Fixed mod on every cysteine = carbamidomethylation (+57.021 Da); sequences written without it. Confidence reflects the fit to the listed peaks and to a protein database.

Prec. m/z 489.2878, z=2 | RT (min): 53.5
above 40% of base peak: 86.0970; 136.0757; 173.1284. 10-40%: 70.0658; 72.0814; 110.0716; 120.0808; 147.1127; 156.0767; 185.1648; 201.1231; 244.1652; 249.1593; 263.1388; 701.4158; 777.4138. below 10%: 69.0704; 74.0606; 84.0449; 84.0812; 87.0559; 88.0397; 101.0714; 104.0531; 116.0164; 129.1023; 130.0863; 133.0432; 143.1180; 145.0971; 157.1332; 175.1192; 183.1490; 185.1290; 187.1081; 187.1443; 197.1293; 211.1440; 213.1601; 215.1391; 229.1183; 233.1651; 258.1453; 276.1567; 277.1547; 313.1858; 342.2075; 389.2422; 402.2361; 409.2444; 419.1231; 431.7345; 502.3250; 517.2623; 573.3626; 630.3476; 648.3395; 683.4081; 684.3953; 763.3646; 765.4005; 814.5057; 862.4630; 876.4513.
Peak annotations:
147.11	y1
276.16	y2
389.24	y3
502.33	y4
573.36	y5
701.42	y6
814.51	y7
277.15	b2
129.10	y1-H2O
130.09	y1-NH3
258.15	y2-H2O
683.41	y6-H2O
342.21	y6-H2O++
249.16	a2
157.13	AI-CO internal
185.13	AI internal
313.19	LQA internal
84.04	E-H2O immonium
84.08	K-NH3 immonium
86.10	L/I immonium
101.07	Q immonium
136.08	Y immonium
Candidate peptides:
#1 YLQAILEK | 99%
Chemical formula: C46H76N10O13
Theoretical neutral mass: 976.5593 Da
Precursor error: +1.8 ppm
Bonds covered: 7 of 7
Species: Giardia intestinalis

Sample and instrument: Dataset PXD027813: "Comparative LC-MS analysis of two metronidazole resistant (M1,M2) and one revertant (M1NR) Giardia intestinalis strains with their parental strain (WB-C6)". Source organism: Giardia lamblia ATCC 50803. Experimental condition: material: trophozoite cells; medium: TYI-S-33; strain: WB-C6; genotype: parental, metronidazole sensitive. Digestion protease: trypsin. Fragmentation: HCD; instrument: Q Exactive Plus.